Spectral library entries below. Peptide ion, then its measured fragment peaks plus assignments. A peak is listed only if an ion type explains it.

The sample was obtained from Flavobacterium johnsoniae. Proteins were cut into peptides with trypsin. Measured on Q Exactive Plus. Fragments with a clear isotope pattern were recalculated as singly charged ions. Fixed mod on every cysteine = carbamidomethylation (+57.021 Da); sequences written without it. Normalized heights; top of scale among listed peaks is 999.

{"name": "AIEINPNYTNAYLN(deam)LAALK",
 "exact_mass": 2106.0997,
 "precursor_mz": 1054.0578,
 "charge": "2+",
 "peakList": [[147.113,75,"y1"],[157.133,345,"a2"],[185.128,564,"b2"],[212.102,66,"int(NP)"],[215.138,115,"int(IE-CO)"],[243.133,74,"int(IE)"],[260.194,50,"y2"],[314.170,747,"b3"],[357.175,82,"int(EIN)"],[402.273,83,"y4"],[427.252,98,"b4"],[515.356,89,"y5"],[541.295,51,"b5"],[630.378,52,"y6"],[743.467,61,"y7"],[775.403,74,"y14-NH3++"],[906.531,94,"y8"],[1192.650,223,"y11"],[1566.819,999,"y14"],[1680.861,120,"y15"]]}
Conf.: 0.99

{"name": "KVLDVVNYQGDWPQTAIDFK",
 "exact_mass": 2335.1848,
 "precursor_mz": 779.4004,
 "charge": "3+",
 "peakList": [[294.181,210,"y2"],[327.166,43,"int(PQT)"],[328.187,30,"int(VLD)"],[341.256,36,"b3"],[398.203,54,"int(PQTA)"],[451.737,40,"y8-NH3++"],[456.280,53,"b4"],[522.293,57,"y4"],[555.351,141,"b5"],[593.329,54,"y5"],[626.315,91,"int(PQTAID)"],[654.420,148,"b6"],[694.380,155,"y6"],[768.462,154,"b7"],[919.488,999,"y8"],[931.523,47,"b8"],[1105.565,121,"y9"],[1231.632,255,"b11"],[1277.605,102,"y11"],[1417.717,40,"b12"]]}
Conf.: 0.99